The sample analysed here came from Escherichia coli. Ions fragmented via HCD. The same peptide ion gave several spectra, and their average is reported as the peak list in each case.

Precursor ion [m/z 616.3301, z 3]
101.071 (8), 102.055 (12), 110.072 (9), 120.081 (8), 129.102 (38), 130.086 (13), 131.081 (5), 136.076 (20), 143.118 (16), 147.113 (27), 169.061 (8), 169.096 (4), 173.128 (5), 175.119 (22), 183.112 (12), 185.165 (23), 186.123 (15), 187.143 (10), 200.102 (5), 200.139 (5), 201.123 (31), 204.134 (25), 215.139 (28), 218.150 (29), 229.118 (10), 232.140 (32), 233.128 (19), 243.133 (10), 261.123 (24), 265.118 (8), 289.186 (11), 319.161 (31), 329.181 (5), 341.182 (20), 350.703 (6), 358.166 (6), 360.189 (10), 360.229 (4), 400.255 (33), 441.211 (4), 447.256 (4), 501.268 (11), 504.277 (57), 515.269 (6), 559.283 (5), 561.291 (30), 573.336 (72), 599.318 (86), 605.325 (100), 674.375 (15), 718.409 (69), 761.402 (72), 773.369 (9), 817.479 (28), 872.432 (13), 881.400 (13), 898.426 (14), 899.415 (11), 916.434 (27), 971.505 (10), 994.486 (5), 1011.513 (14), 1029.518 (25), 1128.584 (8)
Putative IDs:
1. EVETK(+58.01)SAGGIVLTGSAAAK [very strong, 99%]
Modifications: carboxymethylation on K5
Intensity explained: 35%
Organism: Escherichia coli
Fragment assignments:
a1+ 102.055
y1-H2O+ 129.102
y1-NH3+ 130.086
y1+ 147.113
y2-H2O+ 200.139
a2+ 201.123
y2+ 218.150
b2+ 229.118
y3+ 289.186
y8-H2O++ 350.703
y4+ 360.229
y5+ 447.256
y6+ 504.277
y7+ 605.325
y8+ 718.409
y9+ 817.479
b9-H2O+ 899.415